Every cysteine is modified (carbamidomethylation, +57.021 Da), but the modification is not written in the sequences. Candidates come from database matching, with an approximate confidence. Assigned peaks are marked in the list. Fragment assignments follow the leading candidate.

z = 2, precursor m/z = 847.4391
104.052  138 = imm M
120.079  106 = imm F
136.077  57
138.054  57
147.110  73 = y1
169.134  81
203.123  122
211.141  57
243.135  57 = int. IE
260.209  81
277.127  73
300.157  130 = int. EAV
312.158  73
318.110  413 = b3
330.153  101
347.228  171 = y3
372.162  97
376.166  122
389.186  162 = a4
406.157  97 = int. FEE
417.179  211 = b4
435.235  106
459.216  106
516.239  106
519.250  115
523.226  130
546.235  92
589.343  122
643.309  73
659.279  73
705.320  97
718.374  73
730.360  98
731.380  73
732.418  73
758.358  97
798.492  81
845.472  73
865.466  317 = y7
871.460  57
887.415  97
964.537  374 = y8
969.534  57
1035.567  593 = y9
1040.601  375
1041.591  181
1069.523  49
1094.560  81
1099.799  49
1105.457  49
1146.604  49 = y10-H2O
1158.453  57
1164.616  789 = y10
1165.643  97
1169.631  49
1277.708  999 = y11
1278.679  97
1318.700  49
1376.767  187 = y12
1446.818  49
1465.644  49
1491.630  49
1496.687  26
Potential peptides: {"ADMVIEAVFEELSLK": "confident, 99%"}
Error: -0.5 ppm; Share of listed intensity explained: 55%; Backbone bonds with an ion: 8 of 14; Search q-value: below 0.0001

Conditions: In terms of species, the sample is from Sus scrofa domesticus. Recorded for this sample: material: spermatozoa. Proteins were cut into peptides with trypsin. Measured on TripleTOF 5600.